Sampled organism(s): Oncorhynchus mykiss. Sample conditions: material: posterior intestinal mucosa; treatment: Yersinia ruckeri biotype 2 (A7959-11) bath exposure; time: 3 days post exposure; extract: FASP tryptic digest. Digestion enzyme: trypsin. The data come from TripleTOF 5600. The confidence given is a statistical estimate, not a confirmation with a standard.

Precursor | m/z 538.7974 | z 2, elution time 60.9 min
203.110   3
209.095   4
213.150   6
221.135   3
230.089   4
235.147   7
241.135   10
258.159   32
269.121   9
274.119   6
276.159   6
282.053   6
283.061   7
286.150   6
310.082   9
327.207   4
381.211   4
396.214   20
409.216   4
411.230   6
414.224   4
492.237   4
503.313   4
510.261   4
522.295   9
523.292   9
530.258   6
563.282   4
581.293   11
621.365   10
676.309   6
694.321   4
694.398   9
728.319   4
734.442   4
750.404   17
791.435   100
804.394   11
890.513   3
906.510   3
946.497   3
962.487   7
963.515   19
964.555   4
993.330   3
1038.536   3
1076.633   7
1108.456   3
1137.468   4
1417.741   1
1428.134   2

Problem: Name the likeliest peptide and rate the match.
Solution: WVPLAESFK (prob. 90%)

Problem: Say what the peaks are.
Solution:
258.16	a2
286.15	b2
381.21	y3
396.21	y7^2
492.24	y4-H2O
510.26	y4
563.28	y5-H2O
581.29	y5
791.44	y7
890.51	y8

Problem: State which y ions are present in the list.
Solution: y3, y4, y5, y7 and y8.

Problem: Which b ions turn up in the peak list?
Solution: b2.

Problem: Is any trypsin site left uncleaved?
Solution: No missed sites.

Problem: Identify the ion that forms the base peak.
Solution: Ion y7 is the peak at m/z 791.435: the last 7 residues (PLAESFK), charge 1+.